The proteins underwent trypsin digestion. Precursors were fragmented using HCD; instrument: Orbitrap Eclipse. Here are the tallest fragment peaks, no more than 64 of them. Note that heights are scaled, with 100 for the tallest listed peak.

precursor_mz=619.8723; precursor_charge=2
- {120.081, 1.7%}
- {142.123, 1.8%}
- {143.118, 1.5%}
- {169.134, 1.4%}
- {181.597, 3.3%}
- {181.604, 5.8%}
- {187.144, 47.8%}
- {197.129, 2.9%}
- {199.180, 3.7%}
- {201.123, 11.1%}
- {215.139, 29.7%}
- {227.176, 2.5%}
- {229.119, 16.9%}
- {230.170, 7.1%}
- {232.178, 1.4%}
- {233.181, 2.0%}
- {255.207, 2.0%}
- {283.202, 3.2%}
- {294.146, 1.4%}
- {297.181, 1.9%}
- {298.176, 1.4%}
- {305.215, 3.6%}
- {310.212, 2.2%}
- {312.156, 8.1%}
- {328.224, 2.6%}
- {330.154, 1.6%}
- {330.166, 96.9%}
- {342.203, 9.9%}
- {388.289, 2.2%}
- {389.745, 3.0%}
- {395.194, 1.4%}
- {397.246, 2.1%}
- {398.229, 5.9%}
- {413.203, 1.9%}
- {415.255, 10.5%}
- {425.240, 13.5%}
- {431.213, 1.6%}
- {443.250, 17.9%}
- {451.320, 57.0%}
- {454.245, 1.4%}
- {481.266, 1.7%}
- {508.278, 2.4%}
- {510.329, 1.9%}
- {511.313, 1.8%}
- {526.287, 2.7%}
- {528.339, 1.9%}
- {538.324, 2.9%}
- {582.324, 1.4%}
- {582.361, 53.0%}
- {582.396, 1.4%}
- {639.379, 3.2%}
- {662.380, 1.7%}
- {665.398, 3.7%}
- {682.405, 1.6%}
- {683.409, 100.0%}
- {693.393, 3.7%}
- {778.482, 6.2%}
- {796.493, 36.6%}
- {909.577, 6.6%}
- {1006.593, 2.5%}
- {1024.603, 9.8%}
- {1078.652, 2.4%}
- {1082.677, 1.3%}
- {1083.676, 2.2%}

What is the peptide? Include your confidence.
TLDLLTMK(+304.21)
Est. probability: 99%

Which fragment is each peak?
451.320 y1 | 582.361 y2 | 683.409 y3 | 796.493 y4 | 909.577 y5 | 1024.603 y6 | 215.139 b2 | 330.166 b3 | 443.250 b4 | 665.398 y3-H2O | 778.482 y4-H2O | 389.745 y4-H2O^2 | 1006.593 y6-H2O | 197.129 b2-H2O | 312.156 b3-H2O | 425.240 b4-H2O | 538.324 b5-H2O | 187.144 a2 | 415.255 a4 | 199.180 LL-CO internal | 201.123 LD-CO internal | 227.176 LL internal | 229.119 LD internal | 310.212 LLT-H2O internal | 328.224 LLT internal | 342.203 LDL internal | 305.215 intact tag

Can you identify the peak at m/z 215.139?
The identity of the m/z 215.139 peak is b2: the first 2 residues (TL), charge 1+.